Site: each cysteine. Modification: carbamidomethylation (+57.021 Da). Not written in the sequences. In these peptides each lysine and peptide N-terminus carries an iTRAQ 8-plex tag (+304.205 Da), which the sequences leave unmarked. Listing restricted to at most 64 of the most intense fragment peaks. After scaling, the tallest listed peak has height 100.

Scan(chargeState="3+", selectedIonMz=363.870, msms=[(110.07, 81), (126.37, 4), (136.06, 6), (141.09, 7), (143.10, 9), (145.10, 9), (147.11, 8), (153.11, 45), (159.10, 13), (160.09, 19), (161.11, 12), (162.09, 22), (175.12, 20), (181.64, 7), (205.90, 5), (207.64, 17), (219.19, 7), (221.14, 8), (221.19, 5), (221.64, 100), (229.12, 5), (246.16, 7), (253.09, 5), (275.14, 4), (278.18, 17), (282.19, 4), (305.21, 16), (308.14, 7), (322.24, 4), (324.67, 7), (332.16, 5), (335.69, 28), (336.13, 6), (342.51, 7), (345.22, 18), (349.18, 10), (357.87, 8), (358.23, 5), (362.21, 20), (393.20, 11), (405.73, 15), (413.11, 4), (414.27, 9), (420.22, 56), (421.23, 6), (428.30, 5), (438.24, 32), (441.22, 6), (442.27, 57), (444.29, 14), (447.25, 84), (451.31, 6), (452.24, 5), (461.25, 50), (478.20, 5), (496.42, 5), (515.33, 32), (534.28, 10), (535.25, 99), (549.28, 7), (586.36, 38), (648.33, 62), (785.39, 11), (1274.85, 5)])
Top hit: HLDASSR
Probability correct: 95%
Lower-ranked matches: none found
Modified residues: only the fixed ones
Formula: C38[13C]7H76N15[15N]O15
Calculated mass: 1088.5881 Da
Matched intensity: 50%
Cleavages seen: 5 of 6
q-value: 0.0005
Measured neutral mass: 1088.588 Da
Order not shown by the fragments: none
Peak identities: 175.12 -> y1; 349.18 -> y3; 420.22 -> y4; 535.25 -> y5; 648.33 -> y6; 324.67 -> y6^2+; 442.27 -> b1; 221.64 -> b1^2+; 278.18 -> b2^2+; 335.69 -> b3^2+; 332.16 -> y3-17; 362.21 -> b4-18^2+; 405.73 -> b5-18^2+; 414.27 -> a1; 357.87 -> prec-18^3+; 229.12 -> int. LD; 110.07 -> imm(H); 305.21 -> cleaved tag

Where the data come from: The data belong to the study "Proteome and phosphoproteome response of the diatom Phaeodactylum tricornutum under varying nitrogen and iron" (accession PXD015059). Organism(s): Phaeodactylum tricornutum. Sample conditions: material: cells. Proteins were subjected to digestion with trypsin. Source instrument: LTQ Orbitrap Velos.